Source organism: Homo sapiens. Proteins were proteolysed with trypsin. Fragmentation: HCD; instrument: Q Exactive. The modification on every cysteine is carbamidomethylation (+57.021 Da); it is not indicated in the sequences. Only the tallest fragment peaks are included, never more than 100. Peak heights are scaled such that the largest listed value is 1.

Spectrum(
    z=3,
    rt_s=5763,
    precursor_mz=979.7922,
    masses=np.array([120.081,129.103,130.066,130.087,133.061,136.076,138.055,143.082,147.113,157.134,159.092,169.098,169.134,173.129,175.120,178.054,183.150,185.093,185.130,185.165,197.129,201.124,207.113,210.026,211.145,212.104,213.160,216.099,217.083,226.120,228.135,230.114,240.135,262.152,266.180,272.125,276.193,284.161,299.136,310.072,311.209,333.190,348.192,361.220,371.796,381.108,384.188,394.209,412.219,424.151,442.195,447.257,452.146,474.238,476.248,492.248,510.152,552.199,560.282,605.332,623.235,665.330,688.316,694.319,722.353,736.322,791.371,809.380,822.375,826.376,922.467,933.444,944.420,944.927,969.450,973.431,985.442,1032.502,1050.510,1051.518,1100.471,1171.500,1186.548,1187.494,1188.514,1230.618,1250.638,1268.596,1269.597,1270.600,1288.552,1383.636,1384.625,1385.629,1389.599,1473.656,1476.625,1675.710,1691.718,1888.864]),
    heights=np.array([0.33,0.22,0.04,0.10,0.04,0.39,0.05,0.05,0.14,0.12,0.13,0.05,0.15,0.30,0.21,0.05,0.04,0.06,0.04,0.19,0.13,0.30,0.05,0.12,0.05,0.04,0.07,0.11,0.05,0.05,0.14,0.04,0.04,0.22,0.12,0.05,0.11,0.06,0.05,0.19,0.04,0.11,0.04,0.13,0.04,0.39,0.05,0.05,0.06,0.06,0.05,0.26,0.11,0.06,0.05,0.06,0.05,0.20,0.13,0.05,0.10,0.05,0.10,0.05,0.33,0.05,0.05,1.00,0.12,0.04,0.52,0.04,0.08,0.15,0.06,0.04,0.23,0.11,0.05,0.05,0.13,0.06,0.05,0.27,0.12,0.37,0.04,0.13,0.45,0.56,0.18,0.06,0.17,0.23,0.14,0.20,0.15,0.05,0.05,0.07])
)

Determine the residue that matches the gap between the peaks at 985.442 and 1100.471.
Observed 115.029, residue mass 115.027, matched to aspartate (D).

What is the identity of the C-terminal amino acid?
Arginine, R.

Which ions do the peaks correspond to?
175.12,y1 +R
262.15,y2 +S
361.22,y3 +V
476.25,y4 +D
694.32,y5 +W[+31.9898]
822.38,y6 +Q
985.44,y7 +Y
1100.47,y8 +D
1187.49,y9 +S
1288.55,y10 +T
1389.60,y11 +T
1476.63,y12 +S
1691.72,y14 +SQ
944.42,y16^2 +PV
201.12,b2 +SI
348.19,b3 +F
492.25,b5 +SG
605.33,b6 +I
1050.51,b11
230.11,y4-17^2
474.24,b5-18
1032.50,b11-18
173.13,a2
228.14,int(GIG)
284.16,int(PVS)
412.22,int(PVSQ)
120.08,F immonium
136.08,Y immonium
159.09,W immonium
944.93,y16^2 13C
1051.52,b11 13C

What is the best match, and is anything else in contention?
SIFSGIGSTAEPVSQSTTSDYQW[+31.9898]DVSR
Chance of being right: 0.90